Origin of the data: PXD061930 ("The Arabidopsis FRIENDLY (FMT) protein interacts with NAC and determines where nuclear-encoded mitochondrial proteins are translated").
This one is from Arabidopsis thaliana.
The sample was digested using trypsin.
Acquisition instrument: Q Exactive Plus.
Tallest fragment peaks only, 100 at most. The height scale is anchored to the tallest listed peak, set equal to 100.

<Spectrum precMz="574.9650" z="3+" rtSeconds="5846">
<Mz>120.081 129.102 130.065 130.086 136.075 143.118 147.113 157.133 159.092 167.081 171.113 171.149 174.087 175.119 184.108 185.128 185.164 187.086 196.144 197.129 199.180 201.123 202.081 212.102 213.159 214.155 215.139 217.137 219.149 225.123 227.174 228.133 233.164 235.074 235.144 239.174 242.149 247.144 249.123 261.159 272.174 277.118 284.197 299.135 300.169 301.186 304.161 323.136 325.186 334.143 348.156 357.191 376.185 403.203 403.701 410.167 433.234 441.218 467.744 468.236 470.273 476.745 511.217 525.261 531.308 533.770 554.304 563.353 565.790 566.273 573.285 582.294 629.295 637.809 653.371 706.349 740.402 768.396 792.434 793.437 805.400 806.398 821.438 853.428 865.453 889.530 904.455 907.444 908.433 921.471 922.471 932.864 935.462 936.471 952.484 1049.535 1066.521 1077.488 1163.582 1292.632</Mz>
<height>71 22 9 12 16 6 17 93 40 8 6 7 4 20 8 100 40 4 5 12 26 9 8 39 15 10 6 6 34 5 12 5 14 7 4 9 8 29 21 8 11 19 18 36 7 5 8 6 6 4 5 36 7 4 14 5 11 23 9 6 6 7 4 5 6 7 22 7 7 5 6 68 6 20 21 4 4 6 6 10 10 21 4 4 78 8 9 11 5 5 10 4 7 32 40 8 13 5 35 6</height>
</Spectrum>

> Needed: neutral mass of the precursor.
Take the m/z, subtract 1.00728, multiply what remains by 3, and you get 1721.873 Da.

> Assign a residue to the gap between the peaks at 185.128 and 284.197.
Spacing 99.069 -> valine (V), residue mass 99.068.

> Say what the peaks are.
175.119 = y1 +R; 304.161 = y2 +E; 441.218 = y3 +H; 554.304 = y4 +L; 653.371 = y5 +V; 768.396 = y6 +D; 865.453 = y7 +P; 433.234 = y7++; 952.484 = y8 +S; 476.745 = y8++; 1066.521 = y9 +N; 533.770 = y9++; 1163.582 = y10 +P; 582.294 = y10++; 1292.632 = y11 +E; 185.128 = b2 +AL; 284.197 = b3 +V; 376.185 = y6-NH3++; 935.462 = y8-NH3; 467.744 = y8-H2O++; 468.236 = y8-NH3++; 525.261 = y9-NH3++; 573.285 = y10-H2O++; 637.809 = y11-H2O++; 157.133 = a2; 174.087 = internal-NS-CO; 184.108 = internal-PN-CO; 185.164 = internal-LV-CO; 202.081 = internal-NS; 212.102 = internal-PN; 213.159 = internal-LV; 219.149 = internal-VF-CO; 247.144 = internal-VF; 249.123 = internal-FE-CO; 277.118 = internal-FE; 299.135 = internal-PNS; 511.217 = internal-PNSPD; 120.081 = imm(F)

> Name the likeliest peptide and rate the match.
ALVFEPNSPDVLHER
P(correct): 99%

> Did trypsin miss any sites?
No missed sites.

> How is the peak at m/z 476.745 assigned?
The ion y8++ gives the peak at m/z 476.745; it corresponds to the last 8 residues (SPDVLHER), charge 2+.

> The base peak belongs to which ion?
m/z 185.128 is labelled b2, which refers to the first 2 residues (AL), charge 1+.

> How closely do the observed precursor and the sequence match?
Using the theoretical m/z of 574.9652, one obtains an error of -0.3 ppm.